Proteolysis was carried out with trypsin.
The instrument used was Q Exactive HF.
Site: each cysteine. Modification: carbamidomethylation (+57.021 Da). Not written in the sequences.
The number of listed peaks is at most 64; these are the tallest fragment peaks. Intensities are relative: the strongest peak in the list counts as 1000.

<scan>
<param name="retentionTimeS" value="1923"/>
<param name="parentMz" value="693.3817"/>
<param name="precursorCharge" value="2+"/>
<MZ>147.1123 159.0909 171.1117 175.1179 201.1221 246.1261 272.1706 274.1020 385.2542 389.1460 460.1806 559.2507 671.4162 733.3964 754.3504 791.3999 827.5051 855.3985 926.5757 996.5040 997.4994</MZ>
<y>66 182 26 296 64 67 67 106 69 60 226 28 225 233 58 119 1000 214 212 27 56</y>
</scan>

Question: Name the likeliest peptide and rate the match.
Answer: SGEWVGVTGKPIR
P(correct): 99%

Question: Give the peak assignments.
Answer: 827.51 y8, 175.12 y1, 460.18 b4, 671.42 y6, 855.40 b9-H2O, 926.58 y9, 159.09 immonium W, 274.10 b3, 385.25 y3, 201.12 int VT, 559.25 b5

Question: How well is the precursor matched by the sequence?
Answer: The calculated m/z equals 693.3804; accordingly, the error equals +1.8 ppm.

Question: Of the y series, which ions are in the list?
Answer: y1, y3, y6, y8 and y9.